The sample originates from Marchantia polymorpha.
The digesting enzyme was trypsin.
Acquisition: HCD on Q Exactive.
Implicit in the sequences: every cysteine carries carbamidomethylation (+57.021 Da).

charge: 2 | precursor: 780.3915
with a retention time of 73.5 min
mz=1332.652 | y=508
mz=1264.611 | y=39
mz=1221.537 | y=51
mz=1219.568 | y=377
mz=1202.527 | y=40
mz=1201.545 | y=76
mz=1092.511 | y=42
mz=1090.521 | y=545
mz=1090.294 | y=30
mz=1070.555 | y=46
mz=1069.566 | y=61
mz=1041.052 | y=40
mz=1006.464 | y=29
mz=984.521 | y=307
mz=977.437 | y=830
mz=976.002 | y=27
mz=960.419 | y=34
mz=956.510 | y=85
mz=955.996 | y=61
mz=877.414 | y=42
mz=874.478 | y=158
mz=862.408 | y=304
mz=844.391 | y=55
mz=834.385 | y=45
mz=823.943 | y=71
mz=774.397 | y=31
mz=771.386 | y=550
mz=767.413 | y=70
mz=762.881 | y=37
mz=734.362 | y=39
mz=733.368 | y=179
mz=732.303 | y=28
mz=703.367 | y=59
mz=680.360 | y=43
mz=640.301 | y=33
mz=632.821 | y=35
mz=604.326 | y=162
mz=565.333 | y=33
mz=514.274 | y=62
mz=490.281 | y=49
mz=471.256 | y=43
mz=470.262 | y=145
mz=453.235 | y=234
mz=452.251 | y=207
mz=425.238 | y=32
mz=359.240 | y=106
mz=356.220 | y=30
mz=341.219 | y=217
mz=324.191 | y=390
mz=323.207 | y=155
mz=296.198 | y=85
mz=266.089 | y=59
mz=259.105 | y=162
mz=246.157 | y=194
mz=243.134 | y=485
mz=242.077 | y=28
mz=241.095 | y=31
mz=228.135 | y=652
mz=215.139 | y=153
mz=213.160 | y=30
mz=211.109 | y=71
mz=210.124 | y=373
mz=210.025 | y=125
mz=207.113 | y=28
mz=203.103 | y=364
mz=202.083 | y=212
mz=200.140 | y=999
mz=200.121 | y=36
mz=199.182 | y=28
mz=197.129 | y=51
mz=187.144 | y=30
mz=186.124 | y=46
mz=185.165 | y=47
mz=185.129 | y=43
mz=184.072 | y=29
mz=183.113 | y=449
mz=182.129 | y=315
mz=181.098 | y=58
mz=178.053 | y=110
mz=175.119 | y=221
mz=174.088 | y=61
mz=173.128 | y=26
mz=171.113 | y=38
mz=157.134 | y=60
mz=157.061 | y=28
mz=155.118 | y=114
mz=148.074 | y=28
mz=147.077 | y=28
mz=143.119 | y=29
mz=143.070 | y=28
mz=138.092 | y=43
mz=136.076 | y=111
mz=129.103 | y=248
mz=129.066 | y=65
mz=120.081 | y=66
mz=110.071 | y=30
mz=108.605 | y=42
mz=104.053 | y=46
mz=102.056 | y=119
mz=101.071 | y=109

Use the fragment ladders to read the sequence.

Precursor (2+) at m/z 780.3915: neutral mass 1558.768 Da.

Start at 19.018 (water plus a proton) and follow the y series from the C-terminus:
y1 175.119: +156.101 = R
y2 246.157: +71.038 = A
y3 359.240: +113.083 = L/I
y4 490.281: +131.041 = M
y5 604.326: +114.045 = N
y6 733.368: +129.042 = E
y7 862.408: +129.040 = E
y8 977.437: +115.029 = D
y9 1090.521: +113.084 = L/I
y10 1219.568: +129.047 = E
y11 1332.652: +113.084 = L/I
From: last y ion; to: whole peptide (MH+); difference: 227.12 = a gap that fits A + R, or L/I + N, or Q + V (order open)

Start at 1.007 (a proton) and follow the b series from the N-terminus:
b2 228.135: +227.128 = a gap that fits A + R, or L/I + N, or Q + V (order open)
b3 341.219: +113.084 = L/I
b4 470.262: +129.043 = E
b? 1201.545: +731.283 = an unresolved gap
Step from the last b ion to MH+ less water: 340.22 = an unresolved gap

Sequence with mass gaps: <gap 227.128>LELDEENMLAR. Leu and Ile weigh the same, so both are written L.

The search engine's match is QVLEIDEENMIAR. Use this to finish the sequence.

Gap 227.128 -> QV (227.127)
The whole peptide comes to 1558.766 Da, against 1558.768 measured.

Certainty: 99%
Labelled peaks: [(175.119, "y1"), (246.157, "y2"), (359.240, "y3"), (490.281, "y4"), (604.326, "y5"), (733.368, "y6"), (862.408, "y7"), (977.437, "y8"), (1090.521, "y9"), (1219.568, "y10"), (1332.652, "y11"), (228.135, "b2"), (341.219, "b3"), (470.262, "b4"), (1201.545, "b10"), (960.419, "y8-NH3"), (1202.527, "y10-NH3"), (210.124, "b2-H2O"), (211.109, "b2-NH3"), (323.207, "b3-H2O"), (324.191, "b3-NH3"), (452.251, "b4-H2O"), (453.235, "b4-NH3"), (565.333, "b5-H2O"), (680.360, "b6-H2O"), (101.071, "a1"), (200.140, "a2"), (771.386, "parent-H2O++"), (157.134, "internal IA-CO"), (185.129, "internal IA"), (185.165, "internal VL-CO"), (213.160, "internal VL"), (215.139, "internal LE-CO"), (243.134, "internal LE"), (356.220, "internal LEI"), (102.056, "imm(E)"), (104.053, "imm(M)")]